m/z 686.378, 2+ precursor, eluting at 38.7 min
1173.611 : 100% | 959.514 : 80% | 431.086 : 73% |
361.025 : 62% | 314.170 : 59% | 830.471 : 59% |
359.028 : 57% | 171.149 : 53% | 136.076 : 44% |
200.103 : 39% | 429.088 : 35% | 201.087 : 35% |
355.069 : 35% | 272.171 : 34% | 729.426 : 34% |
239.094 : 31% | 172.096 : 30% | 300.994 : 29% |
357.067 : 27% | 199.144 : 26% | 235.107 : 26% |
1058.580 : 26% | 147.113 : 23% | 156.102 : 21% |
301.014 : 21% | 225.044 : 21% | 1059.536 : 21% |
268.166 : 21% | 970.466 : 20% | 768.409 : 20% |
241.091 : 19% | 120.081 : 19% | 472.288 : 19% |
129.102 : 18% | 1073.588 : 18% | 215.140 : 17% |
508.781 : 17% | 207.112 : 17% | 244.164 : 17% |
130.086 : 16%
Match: VVDVETGK(lac)SLPR (prob. 90%)
Modifications: lactylation on K8 | Elemental formula: C59H102N16O21 | Backbone bonds with an ion: 7 of 11 | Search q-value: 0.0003 | Source protein: Luciferin 4-monooxygenase (LOC113208062, A0A6J1SHL7) | Neutral mass: 1370.741 Da | Residues the ladder does not order: G7-K8, S9-L10, P11-R12
Peak labels: y2+ (272.171) | y4+ (472.288) | y6+ (729.426) | y7+ (830.471) | y8+ (959.514) | y9+ (1058.580) | y10+ (1173.611) | b2+ (199.144) | b3+ (314.170) | b9-NH3+ (970.466) | a2+ (171.149)

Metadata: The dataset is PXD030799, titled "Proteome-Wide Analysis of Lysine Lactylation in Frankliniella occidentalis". The biological source of the sample is Frankliniella sp. BIOUG14947-G11. Sample details: material: whole insect; extract: anti-lactyllysine immunoaffinity enrichment. Digestion enzyme: trypsin. For these measurements the instrument was Q Exactive HF and fragmentation was done by HCD.